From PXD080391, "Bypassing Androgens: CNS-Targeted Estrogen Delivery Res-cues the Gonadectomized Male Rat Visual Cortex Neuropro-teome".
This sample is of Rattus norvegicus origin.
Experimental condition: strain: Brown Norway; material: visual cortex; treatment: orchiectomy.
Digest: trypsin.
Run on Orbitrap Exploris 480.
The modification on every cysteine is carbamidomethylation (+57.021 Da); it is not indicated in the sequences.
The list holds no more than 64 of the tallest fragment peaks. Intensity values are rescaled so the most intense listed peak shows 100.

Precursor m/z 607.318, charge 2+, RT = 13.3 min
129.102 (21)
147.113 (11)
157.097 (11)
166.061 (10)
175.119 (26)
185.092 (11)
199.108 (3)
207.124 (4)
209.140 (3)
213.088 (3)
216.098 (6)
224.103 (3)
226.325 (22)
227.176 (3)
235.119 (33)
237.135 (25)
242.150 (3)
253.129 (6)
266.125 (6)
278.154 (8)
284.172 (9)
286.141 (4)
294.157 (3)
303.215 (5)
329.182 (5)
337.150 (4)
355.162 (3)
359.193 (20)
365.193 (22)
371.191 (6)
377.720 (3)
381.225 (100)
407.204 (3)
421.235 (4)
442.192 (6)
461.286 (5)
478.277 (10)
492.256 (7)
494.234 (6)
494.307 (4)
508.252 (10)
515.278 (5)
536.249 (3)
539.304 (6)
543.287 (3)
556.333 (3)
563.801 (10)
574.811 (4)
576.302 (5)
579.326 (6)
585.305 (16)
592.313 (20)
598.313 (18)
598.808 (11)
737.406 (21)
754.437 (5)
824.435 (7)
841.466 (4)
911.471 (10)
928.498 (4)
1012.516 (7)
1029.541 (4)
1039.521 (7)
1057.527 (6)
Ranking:
* SPTSSPTPQRR: very strong, 99%
Molecular formula: C49H84N18O18
Monoisotopic mass: 1212.6211 Da
Explained intensity: 30%
Protein: Dynamin-1 (Dnm1, P21575)
Protein positions: 774-784
Order taken from the database: P6-T7, P8-R10
Fragment annotation: a2+ at 157.097, y1+ at 175.119, b2+ at 185.092, b3+ at 286.141, b4-H2O+ at 355.162, y6++ at 377.720, y7++ at 421.235, b5-H2O+ at 442.192, y9++ at 515.278, y4-NH3+ at 539.304, y4+ at 556.333, y10++ at 563.801, p-H2O++ at 598.313, p-NH3++ at 598.808, y6-NH3+ at 737.406, y6+ at 754.437, y7-NH3+ at 824.435, y7+ at 841.466, y8-NH3+ at 911.471, y8+ at 928.498, y9-NH3+ at 1012.516, y9+ at 1029.541, b10+ at 1039.521